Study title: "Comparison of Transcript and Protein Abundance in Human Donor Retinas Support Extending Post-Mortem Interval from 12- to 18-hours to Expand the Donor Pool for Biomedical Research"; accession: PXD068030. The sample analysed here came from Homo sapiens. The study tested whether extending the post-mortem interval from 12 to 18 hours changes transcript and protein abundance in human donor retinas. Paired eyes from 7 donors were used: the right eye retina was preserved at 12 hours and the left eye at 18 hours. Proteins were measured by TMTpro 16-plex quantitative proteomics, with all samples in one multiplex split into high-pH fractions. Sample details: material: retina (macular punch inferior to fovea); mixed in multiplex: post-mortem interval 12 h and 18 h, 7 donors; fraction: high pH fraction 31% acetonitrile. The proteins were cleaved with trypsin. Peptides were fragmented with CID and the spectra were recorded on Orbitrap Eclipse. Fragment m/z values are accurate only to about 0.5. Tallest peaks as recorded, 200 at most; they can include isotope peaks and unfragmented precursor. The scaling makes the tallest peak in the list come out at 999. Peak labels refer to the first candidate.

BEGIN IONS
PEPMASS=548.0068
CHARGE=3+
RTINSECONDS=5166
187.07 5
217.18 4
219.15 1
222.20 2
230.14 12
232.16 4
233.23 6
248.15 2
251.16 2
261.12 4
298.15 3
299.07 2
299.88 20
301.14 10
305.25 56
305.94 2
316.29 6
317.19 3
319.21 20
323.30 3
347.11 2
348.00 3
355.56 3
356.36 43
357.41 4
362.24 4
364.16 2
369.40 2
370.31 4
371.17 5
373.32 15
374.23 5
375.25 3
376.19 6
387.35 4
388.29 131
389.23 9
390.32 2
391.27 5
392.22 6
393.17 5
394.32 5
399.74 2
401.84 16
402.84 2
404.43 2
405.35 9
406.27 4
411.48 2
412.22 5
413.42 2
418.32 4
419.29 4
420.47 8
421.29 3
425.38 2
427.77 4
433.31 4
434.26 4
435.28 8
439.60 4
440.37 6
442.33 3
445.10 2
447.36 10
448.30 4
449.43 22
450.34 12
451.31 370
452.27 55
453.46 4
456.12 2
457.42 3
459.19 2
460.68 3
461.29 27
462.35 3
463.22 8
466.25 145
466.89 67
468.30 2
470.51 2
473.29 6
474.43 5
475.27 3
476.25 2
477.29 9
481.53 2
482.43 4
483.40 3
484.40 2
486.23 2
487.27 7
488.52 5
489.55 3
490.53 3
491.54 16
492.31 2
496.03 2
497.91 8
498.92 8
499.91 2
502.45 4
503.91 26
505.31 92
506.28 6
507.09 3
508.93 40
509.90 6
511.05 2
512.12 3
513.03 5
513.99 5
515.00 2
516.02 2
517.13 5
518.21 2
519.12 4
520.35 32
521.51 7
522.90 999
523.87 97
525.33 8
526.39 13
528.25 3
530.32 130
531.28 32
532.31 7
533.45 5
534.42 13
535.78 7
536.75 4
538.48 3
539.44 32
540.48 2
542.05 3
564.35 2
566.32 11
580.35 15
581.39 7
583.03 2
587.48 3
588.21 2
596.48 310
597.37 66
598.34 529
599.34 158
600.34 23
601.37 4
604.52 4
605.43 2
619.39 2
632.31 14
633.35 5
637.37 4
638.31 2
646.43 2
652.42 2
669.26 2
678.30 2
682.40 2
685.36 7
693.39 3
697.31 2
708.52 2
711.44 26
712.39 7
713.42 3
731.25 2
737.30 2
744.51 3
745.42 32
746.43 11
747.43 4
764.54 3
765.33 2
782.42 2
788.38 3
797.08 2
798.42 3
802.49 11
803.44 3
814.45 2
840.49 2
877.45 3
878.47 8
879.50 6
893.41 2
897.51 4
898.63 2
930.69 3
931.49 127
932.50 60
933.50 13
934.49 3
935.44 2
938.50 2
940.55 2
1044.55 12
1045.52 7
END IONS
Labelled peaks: [(451.31, "y1"), (598.34, "y2"), (299.88, "y2++"), (711.44, "y3"), (356.36, "y3++"), (449.43, "y5++"), (745.42, "b4"), (931.49, "b6"), (466.25, "b6++"), (522.90, "b7++"), (596.48, "b8++"), (505.31, "a2"), (452.27, "y1 isotope"), (599.34, "y2 isotope"), (712.39, "y3 isotope"), (746.43, "b4 isotope"), (932.50, "b6 isotope")]
Proposed sequence: (+304.21)-VEVLGEIFK(+304.21)
Assignment confidence: 0.99
Calculated monoisotopic mass: 1640.9998 Da
Mass error: -0.8 ppm
Bonds covered: 4 of 8
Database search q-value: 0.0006
Measured neutral mass: 1640.999 Da